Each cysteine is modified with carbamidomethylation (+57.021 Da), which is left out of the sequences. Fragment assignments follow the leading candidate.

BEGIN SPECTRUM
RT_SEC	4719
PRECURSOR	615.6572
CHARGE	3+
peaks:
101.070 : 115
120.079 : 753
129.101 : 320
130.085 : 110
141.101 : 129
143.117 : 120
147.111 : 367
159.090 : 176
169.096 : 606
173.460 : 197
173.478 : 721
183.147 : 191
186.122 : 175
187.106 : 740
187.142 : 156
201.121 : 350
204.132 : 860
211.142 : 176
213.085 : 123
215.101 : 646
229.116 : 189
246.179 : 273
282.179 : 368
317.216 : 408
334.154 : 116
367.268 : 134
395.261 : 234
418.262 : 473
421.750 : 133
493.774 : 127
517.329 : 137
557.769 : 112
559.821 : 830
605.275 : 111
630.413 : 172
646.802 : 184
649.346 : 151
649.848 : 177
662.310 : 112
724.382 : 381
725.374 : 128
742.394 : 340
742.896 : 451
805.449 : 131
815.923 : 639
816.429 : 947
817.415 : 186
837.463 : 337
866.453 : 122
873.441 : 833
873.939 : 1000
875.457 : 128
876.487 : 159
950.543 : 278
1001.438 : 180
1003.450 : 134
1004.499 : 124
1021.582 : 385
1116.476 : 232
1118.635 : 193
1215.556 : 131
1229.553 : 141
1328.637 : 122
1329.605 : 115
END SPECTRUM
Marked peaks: y15²⁺ 13C at 873.939, y14²⁺ 13C at 816.429, y2 at 204.132, y15²⁺ at 873.441, immonium F at 120.079, a2 at 187.106, b2 at 215.101, y14²⁺ at 815.923, y4 at 418.262, y13²⁺ 13C at 742.896, y3 at 317.216, y1 at 147.111, y4-NH3²⁺ at 201.121, y13²⁺ at 742.394, y1-H2O at 129.101, y12²⁺ 13C at 649.848, immonium W at 159.090, y2-H2O at 186.122, y6 at 630.413, y12²⁺ at 649.346, y5 at 517.329, b8 at 1003.450, y8²⁺ at 421.750, int. DFWR at 605.275, y1-NH3 at 130.085
Ranking:
#1 VDFWRPDSPDLVTIGK | 99%
Molecular formula: C85H129N21O25; Precursor error: +1.6 ppm; Explained intensity: 55%; Cleavages seen: 11 of 15; Observed mass: 1843.950 Da; Stretches of unproven order: R5-S8, P9-D10

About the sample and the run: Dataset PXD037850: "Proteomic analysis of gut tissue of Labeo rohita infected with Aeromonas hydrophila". Organism of origin: Labeo rohita. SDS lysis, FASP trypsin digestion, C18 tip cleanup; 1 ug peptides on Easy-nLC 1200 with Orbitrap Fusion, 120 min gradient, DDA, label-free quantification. Conditions of this sample: material: intestine tissue; treatment: vehicle (PBS injection); time: 48 hours post infection. The digesting enzyme was trypsin. The instrument was Orbitrap Fusion, and the fragmentation method was HCD.